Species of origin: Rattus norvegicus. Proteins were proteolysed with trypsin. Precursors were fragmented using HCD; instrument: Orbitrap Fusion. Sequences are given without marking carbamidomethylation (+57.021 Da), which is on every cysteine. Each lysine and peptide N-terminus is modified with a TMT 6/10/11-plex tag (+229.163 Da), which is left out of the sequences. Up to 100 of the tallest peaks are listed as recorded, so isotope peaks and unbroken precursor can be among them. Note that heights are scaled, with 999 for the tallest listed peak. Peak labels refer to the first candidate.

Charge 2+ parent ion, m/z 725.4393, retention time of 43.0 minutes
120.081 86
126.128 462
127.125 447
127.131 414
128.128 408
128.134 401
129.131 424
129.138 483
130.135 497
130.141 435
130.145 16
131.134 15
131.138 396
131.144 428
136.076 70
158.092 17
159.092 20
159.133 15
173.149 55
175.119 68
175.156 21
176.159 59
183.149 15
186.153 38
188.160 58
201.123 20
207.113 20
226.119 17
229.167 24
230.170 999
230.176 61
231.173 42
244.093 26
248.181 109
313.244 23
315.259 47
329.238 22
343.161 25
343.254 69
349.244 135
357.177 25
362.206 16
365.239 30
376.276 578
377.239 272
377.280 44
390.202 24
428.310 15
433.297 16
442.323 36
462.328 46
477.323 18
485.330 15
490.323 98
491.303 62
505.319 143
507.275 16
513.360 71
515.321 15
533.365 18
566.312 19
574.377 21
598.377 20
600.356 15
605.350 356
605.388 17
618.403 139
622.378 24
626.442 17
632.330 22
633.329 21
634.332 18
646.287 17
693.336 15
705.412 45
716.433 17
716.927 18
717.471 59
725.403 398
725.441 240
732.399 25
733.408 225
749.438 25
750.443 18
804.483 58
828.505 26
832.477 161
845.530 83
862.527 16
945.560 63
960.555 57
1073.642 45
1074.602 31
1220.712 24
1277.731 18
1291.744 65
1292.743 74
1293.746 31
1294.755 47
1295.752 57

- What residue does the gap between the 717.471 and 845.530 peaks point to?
  A difference of 128.059 is observed; it matches glutamine (Q), residue mass 128.059.

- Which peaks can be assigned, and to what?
  y1 +K at 376.276 | y2 +E at 505.319 | y3 +I at 618.403 | y4 +V at 717.471 | y5 +Q at 845.530 | y6 +D at 960.555 | y7 +I at 1073.642 | b1 +F at 377.239 | b2 +I at 490.323 | b3 +D at 605.350 | b4 +Q at 733.408 | b5 +V at 832.477 | b6 +I at 945.560 | b7 +E at 1074.602 | y5-17 at 828.505 | a1 at 349.244 | a2 at 462.328 | a4 at 705.412 | a5 at 804.483 | precursor-18(2+) at 716.433 | precursor-17(2+) at 716.927 | precursor(2+) at 725.441 | int(DQ) at 244.093 | int(DQV) at 343.161 | int(IDQ) at 357.177 | immonium F at 120.081 | tag ion at 230.170 | reporter at 126.128 | reporter at 127.125 | reporter at 127.131 | reporter at 128.128 | reporter at 128.134 | reporter at 129.131 | reporter at 129.138 | reporter at 130.135 | reporter at 130.141 | reporter at 130.145 | reporter at 131.134 | reporter at 131.138 | reporter at 131.144 | tag ion iso1 at 231.173 | y1 iso1 at 377.280

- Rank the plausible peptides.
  {"FIDQVIEK": "99%"}

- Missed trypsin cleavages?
  No, none.

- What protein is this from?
  Poly(A)-specific ribonuclease PARN (Parn, A0A8J8Y7Y5), residues 173 to 180.

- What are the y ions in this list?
  y1, y2, y3, y4, y5, y6 and y7.